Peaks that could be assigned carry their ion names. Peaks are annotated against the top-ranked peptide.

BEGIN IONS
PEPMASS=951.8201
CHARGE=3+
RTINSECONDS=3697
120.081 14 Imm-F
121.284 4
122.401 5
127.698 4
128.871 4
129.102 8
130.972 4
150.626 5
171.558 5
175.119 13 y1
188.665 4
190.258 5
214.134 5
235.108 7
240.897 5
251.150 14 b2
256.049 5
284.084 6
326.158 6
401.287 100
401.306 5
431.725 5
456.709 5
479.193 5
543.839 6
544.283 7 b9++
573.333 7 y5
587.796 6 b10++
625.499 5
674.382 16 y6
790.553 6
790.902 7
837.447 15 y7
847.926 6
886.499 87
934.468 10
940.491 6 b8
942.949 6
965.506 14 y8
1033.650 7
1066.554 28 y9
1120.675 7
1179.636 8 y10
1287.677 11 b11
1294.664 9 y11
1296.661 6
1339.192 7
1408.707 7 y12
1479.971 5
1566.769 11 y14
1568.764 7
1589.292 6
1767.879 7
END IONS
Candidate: HLAKEVDFFSIGTNDLTQYTLAVDR - 99%
Mods: none | Chemical formula: C128H197N33O41 | Calculated mass: 2852.4345 Da | Precursor mass error: +1.4 ppm | Share of listed intensity explained: 33% | Bond coverage: 14 of 24 | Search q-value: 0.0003 | Source protein: Phosphoenolpyruvate-protein phosphotransferase (ptsI, P08839) | Position in protein: 441-465 | Organism: Escherichia coli | Order not shown by the fragments: H1-L2, A3-F8, G12-T13, L21-D24

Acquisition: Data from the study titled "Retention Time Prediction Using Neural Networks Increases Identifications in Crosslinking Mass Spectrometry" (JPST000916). Species: Escherichia coli. The study develops a neural network (xiRT) to predict chromatographic retention times of crosslinked peptides and uses them to rescore crosslink identifications. Data come from a DSS-crosslinked E. coli lysate separated by SEC, SCX, hSAX and reversed-phase chromatography, and from a crosslinked Fanconi anaemia monoubiquitin ligase complex separated by SCX and reversed phase. E. coli K-12 lysate SEC-fractionated, crosslinked with DSS, pooled, reduced/alkylated, LysC/trypsin digested, SCX and hSAX fractionated; nano-RP C18 50 cm LC, Q Exactive HF (or Fusion Lumos), top10 stepped-HCD, precursors z=3-6. Sample details: material: Fanconi anaemia monoubiquitin ligase complex; extract: SCX fractionation; fraction: SCX 25 to 28. Proteins were subjected to digestion with trypsin.